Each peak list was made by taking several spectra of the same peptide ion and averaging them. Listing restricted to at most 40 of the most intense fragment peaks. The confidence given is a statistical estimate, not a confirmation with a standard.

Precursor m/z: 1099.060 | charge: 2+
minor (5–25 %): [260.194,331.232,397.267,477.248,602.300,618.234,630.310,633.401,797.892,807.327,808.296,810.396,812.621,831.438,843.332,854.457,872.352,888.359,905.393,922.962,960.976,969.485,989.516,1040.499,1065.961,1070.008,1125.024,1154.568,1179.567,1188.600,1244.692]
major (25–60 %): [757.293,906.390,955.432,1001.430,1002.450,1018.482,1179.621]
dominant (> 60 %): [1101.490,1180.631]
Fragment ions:
260.194	y2+
854.457	y8+
969.485	y9+
1179.621	y11+
960.976	y18++
905.393	b8+
1018.482	b9+
618.234	b5-NH3+
888.359	b8-NH3+
1001.430	b9-NH3+
1002.450	b9-NH3+ isotope
1180.631	y11+ isotope
Candidate peptides:
#1 YLNEDGNVIPLDAGTIDHLK (90%)
Monoisotopic mass: 2196.1063 Da; Cleavages seen: 6 of 19; Order taken from the database: Y1-L2, N3-V8, P10-L11, A13-H18, L19-K20

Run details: The sample material stems from Zea mays. Method used for fragmentation: CID.